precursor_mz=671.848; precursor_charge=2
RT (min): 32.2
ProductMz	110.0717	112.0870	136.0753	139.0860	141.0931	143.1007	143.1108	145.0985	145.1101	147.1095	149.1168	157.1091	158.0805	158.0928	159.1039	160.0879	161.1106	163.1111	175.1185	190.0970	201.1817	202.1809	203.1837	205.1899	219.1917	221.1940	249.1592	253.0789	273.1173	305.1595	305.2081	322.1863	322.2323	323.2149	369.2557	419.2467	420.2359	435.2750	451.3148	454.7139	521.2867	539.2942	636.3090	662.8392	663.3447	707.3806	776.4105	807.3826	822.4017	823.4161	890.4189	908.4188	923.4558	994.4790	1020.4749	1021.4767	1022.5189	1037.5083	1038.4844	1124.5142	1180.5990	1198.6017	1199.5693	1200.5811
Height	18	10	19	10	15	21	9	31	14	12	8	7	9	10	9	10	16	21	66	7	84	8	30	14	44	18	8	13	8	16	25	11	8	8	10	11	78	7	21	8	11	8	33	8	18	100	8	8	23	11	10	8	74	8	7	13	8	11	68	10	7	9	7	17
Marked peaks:
- y1 +R, 175.1185
- y2 +F, 322.1863
- y3 +L, 435.2750
- y6 +GNT, 707.3806
- y7 +N[+0.9840], 822.4017
- y8 +T, 923.4558
- b1 +[+304.2054]-N[+0.9840], 420.2359
- b2 +T, 521.2867
- b3 +N[+0.9840], 636.3090
- b5 +GN, 807.3826
- b6 +T, 908.4188
- y1-H2O, 157.1091
- y1-NH3, 158.0928
- y2-NH3, 305.1595
- b6-H2O, 890.4189
- parent-H2O++, 662.8392
- parent-NH3++, 663.3447
- int. GNT, 273.1173
- imm. R-NH3, 112.0870
Assignment: [+304.2054]-N[+0.9840]TN[+0.9840]GNTLFR
ID confidence: 99%
Mods: an iTRAQ 8-plex tag on the N-terminus, deamidation on N1 and deamidation on N3; Molecular formula: C50[13C]7H91N16[15N]O20; Monoisotopic mass: 1341.6831 Da; Share of listed intensity explained: 41%

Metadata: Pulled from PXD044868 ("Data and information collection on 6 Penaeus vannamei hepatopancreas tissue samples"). Taxonomy: Penaeus vannamei. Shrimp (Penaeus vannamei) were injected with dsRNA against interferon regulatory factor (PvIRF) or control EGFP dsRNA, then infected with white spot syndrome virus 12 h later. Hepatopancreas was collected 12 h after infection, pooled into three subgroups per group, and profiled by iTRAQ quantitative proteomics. Experimental condition: material: hepatopancreas; treatment: white spot syndrome virus infection; time: 12 h post infection. The proteins underwent trypsin digestion. Spectrometer: Q Exactive HF.